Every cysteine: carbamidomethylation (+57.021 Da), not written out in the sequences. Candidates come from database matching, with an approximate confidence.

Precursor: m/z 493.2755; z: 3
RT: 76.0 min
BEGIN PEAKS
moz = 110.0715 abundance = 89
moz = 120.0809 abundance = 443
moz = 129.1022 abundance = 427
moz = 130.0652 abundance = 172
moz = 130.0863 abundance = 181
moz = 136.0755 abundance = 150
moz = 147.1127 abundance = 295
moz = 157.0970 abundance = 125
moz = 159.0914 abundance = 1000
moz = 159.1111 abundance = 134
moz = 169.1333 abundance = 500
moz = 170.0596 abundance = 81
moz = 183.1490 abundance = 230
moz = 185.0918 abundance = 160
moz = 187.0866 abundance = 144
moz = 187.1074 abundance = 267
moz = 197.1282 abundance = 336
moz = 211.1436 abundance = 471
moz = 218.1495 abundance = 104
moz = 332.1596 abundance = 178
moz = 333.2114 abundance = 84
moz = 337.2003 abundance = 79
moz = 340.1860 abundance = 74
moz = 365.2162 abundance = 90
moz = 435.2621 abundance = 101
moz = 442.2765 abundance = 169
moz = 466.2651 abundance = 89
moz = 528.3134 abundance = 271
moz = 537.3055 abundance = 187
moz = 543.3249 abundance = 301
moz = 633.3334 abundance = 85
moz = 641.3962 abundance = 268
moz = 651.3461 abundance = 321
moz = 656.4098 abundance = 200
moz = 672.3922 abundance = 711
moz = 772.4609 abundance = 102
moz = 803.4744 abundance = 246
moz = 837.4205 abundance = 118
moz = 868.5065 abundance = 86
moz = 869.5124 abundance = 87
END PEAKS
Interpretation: KQSALLWNATFAK (0.99)
PTMs: none; Molecular formula: C69H108N18O18; Theoretical neutral mass: 1476.8089 Da; Share of listed intensity explained: 42%; Bonds covered: 8 of 12; Organism: Mus musculus; Residues whose order the peaks leave open: K1-L5
Peak assignments: b2-H2O++ (120.0809), y1-H2O (129.1022), y1-NH3 (130.0863), y1 (147.1127), W immonium (159.0914), y2 (218.1495), y3 (365.2162), y4 (466.2651), b5 (528.3134), y5 (537.3055), y6-H2O (633.3334), b6 (641.3962), y6 (651.3461), y7 (837.4205)

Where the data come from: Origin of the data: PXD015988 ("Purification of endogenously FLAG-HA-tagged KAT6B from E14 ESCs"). Biological source: Mus musculus. Sample details: strain: E14 embryonic stem cells; material: nuclear extract; genotype: endogenous N-terminal FLAG-HA-tagged Kat6b; treatment: FLAG affinity purification, bait KAT6B; extract: anti-FLAG pull-down eluate, in-gel trypsin digest. Peptides were produced with trypsin as the protease. Instrument used: Orbitrap Fusion Lumos. Fragmentation used: HCD.